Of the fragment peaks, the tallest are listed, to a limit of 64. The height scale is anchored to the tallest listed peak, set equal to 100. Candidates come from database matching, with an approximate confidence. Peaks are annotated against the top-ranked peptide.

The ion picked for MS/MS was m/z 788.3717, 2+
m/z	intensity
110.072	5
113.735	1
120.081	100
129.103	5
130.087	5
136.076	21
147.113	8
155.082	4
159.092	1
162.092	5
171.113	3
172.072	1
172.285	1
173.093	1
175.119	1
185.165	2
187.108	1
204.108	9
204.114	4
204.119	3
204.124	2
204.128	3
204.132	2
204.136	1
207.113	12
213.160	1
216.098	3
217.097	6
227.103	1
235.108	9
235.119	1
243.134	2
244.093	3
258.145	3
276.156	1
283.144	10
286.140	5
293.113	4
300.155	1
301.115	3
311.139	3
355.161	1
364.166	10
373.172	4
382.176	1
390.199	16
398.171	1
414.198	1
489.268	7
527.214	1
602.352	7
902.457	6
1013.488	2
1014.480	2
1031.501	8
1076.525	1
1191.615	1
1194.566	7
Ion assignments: 147.113 = y1 +K, 276.156 = y2 +E, 390.199 = y3 +N, 489.268 = y4 +V, 602.352 = y5 +L, 902.457 = y8 +NGE, 1031.501 = y9 +E, 1194.566 = y10 +Y, 235.108 = b2 +FS, 382.176 = b3 +F, 129.103 = y1-H2O, 130.087 = y1-NH3, 258.145 = y2-H2O, 373.172 = y3-NH3, 1013.488 = y9-H2O, 1014.480 = y9-NH3, 217.097 = b2-H2O, 364.166 = b3-H2O, 207.113 = a2, 172.072 = internal-NG, 185.165 = internal-LV-CO, 213.160 = internal-LV, 216.098 = internal-EN-CO, 243.134 = internal-EL, 244.093 = internal-EN, 283.144 = internal-FY-CO, 293.113 = internal-YE, 300.155 = internal-GEL, 301.115 = internal-ENG, 311.139 = internal-FY, 398.171 = internal-SFY, 414.198 = internal-NGEL, 527.214 = internal-SFYE, 120.081 = imm. F, 136.076 = imm. Y
First choice: FSFYENGELVNEK (firm)
Mods: none
Chemical formula: C72H102N16O24
Precursor mass error: +2.3 ppm
Cleavages seen: 9 of 12
Peptide ends: one end was not made by the enzyme
Order taken from the database: F1-S2, N6-E8

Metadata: Protein cleavage by trypsin. Spectrometer: Q Exactive.